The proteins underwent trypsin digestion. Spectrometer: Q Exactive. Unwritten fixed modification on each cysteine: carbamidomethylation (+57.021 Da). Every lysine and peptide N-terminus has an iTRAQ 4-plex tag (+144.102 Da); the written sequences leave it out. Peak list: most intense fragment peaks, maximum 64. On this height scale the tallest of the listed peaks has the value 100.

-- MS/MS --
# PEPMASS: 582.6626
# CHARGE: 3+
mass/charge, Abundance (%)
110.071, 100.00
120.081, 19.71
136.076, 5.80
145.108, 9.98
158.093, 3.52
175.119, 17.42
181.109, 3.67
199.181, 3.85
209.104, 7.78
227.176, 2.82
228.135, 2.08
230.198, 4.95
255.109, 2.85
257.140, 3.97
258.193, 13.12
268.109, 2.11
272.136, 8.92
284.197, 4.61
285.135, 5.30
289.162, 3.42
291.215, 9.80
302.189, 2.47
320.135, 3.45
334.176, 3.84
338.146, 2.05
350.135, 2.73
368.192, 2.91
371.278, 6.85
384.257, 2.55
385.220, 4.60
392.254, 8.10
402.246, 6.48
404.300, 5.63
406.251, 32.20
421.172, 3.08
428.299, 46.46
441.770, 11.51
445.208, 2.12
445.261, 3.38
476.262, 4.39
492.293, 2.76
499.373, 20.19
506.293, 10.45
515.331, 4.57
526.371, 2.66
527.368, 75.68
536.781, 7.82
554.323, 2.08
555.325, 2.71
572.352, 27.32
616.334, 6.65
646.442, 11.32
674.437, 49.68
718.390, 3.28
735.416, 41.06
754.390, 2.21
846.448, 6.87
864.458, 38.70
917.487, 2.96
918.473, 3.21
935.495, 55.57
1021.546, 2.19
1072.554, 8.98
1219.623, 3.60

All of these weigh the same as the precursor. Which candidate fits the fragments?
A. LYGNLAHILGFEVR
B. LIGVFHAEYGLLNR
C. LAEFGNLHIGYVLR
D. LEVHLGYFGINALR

B - LIGVFHAEYGLLNR.

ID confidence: 99%
Assignments: y1 175.119, y2 289.162, y3 402.246, y4 515.331, y5 572.352, y6 735.416, y7 864.458, y8 935.495, y9 1072.554, y9(2+) 536.781, y10 1219.623, b1 258.193, b2 371.278, b3 428.299, b4 527.368, b5 674.437, b6(2+) 406.251, b7(2+) 441.770, b8(2+) 506.293, b10(2+) 616.334, y1-17 158.093, y2-17 272.136, y3-17 385.220, y5-17 555.325, y6-17 718.390, y7-18 846.448, y8-18 917.487, y8-17 918.473, a1 230.198, a4 499.373, a5 646.442, internal-HA-28 181.109, internal-LL-28 199.181, internal-HA 209.104, internal-LL 227.176, internal-LN 228.135, internal-FH-28 257.140, internal-GLL 284.197, internal-FH 285.135, internal-HAE-18 320.135, internal-YGL 334.176, internal-HAE 338.146, internal-EYG 350.135, internal-AEYG 421.172, immonium H 110.071, immonium F 120.081, immonium Y 136.076, whole tag 145.108